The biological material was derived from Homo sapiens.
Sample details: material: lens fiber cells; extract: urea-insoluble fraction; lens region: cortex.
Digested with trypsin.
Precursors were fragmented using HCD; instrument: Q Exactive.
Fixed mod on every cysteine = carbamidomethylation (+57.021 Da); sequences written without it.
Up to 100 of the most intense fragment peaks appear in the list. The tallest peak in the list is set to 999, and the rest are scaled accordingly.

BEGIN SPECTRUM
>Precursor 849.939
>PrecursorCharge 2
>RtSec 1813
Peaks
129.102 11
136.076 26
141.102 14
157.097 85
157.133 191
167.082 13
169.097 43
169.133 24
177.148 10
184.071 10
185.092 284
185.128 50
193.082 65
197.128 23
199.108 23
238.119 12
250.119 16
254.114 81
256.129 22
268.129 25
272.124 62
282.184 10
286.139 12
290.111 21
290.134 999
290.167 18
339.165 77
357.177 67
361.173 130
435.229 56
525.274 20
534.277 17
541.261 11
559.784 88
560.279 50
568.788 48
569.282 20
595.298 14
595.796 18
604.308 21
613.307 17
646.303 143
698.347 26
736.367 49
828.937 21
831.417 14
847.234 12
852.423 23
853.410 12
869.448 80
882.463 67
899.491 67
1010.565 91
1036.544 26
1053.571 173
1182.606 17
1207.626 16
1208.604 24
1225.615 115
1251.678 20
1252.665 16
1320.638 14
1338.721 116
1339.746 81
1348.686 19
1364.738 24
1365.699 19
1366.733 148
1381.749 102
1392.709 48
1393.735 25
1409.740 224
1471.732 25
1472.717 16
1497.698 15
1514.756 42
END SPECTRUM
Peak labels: [(290.134, "y3"), (185.092, "internal PS"), (1409.740, "b13"), (157.133, "a2"), (1053.571, "b9"), (646.303, "y7"), (361.173, "y4"), (1338.721, "b12"), (1381.749, "a13"), (157.097, "internal PS-CO"), (882.463, "b8"), (357.177, "internal PTSA"), (193.082, "y2"), (272.124, "y3-H2O"), (185.128, "b2"), (1392.709, "b13-NH3"), (169.097, "internal AP"), (1514.756, "y14"), (698.347, "internal PVSREE"), (1036.544, "b9-NH3"), (268.129, "internal PTS-H2O"), (169.133, "internal PV-CO"), (197.128, "internal PV"), (199.108, "internal PT"), (256.129, "internal SAP"), (1251.678, "b11"), (1497.698, "y14-NH3"), (141.102, "internal AP-CO"), (167.082, "internal PS-H2O"), (286.139, "internal PTS"), (238.119, "internal SAP-H2O"), (541.261, "internal PTSAPS"), (282.184, "b3")]
Top hit: AIPVSREEK[Carbamyl]PTSAPSS, probable
Molecular formula: C71H119N21O27 | Share of listed intensity explained: 67% | Bond coverage: 8 of 15 | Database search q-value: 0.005